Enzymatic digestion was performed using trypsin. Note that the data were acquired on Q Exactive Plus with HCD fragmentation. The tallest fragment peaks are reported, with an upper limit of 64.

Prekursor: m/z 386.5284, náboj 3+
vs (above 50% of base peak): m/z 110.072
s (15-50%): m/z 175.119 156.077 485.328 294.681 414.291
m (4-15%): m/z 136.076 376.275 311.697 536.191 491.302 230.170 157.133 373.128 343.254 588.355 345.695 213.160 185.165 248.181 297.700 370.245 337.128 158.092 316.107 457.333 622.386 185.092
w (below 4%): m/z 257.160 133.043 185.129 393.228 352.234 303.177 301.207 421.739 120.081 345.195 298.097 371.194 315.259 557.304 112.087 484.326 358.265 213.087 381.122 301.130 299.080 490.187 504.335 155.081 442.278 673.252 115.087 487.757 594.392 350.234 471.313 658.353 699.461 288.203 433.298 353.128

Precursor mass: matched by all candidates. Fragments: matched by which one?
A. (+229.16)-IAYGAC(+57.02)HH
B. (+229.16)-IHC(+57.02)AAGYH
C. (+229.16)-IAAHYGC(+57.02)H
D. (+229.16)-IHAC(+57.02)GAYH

C ((+229.16)-IAAHYGC(+57.02)H).

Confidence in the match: 99%
Annotation:
156.08	y1
316.11	y2
373.13	y3
536.19	y4
673.25	y5
337.13	y5++
343.25	b1
414.29	b2
485.33	b3
622.39	b4
311.70	b4++
393.23	b5++
421.74	b6++
298.10	y2-H2O
315.26	a1
457.33	a3
594.39	a4
301.13	internal HY
381.12	internal YGC(+57.02)
110.07	H immonium
133.04	C(cam) immonium
136.08	Y immonium
230.17	cleaved tag